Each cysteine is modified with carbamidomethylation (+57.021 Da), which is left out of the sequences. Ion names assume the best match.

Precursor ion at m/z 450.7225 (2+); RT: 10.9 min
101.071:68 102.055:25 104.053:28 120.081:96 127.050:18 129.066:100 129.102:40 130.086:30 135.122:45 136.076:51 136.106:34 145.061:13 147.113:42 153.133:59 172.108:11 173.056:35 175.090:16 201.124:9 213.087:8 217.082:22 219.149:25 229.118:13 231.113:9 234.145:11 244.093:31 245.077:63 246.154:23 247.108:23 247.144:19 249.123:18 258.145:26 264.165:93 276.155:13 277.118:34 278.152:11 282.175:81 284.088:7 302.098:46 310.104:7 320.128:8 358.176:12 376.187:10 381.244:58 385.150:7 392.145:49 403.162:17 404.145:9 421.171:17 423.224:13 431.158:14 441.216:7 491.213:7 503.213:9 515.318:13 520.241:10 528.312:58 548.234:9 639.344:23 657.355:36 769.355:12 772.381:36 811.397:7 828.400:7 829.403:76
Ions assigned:
129.07	b2
120.08	Imm-F
264.17	y2-18
282.18	y2
829.40	y7
101.07	a2
245.08	int DE
153.13	y1
381.24	y3
528.31	y4
392.15	int DEF
302.10	int GDE
135.12	y1-18
657.36	y5
772.38	y6
173.06	int GD
277.12	int EF
136.11	y1-17
244.09	b3
219.15	int FV-28
102.06	Imm-E
639.34	y5-18
217.08	int DE-28
247.14	int FV
249.12	int EF-28
145.06	int GD-28
229.12	int VE
358.18	int EFV-18
376.19	int EFV
201.12	int VE-28
284.09	int GDE-18
491.21	int DEFV
811.40	y7-18
Assignment: AGDEFVEK[+6.0201] (very high)
Modifications: a heavy SILAC label on K8
Theoretical neutral mass: 899.4332 Da
Matched intensity: 72%
Protein: Hydroxyacyl-coenzyme A dehydrogenase, mitochondrial (Hadh, Q61425)
Location: 88-95
Protein's organism: Mus musculus
Residues the ladder does not order: none

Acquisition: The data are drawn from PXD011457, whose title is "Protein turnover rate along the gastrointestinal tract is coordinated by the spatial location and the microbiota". Material from Mus musculus was analysed. Recorded for this sample: fraction: SAX fraction pH 3. Proteolytic enzyme: trypsin. Fragmentation by HCD.